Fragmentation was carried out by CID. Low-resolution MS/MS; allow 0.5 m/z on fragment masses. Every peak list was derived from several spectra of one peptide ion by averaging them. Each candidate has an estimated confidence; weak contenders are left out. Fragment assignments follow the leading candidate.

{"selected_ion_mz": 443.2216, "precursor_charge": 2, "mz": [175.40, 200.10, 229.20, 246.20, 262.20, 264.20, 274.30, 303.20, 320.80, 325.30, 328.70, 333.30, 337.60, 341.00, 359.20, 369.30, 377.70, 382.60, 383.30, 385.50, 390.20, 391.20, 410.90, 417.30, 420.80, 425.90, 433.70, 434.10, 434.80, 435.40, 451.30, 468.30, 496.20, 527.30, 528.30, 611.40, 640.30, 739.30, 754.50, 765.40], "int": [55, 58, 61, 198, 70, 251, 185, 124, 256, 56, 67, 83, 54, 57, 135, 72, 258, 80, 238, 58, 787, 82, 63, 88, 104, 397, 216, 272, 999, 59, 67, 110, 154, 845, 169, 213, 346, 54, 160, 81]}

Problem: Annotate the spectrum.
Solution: 229.20 b2-NH3 | 246.20 b2 | 262.20 y2 | 264.20 y5^2+ | 320.80 y6^2+ | 333.30 y3 | 341.00 b3-H2O | 359.20 b3 | 377.70 y7^2+ | 390.20 y4 | 391.20 y4 isotope | 434.10 precursor-H2O^2+ | 468.30 a4 | 496.20 b4 | 527.30 y5 | 528.30 y5 isotope | 640.30 y6 | 754.50 y7

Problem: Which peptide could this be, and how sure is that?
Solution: MNLHGASR, 99%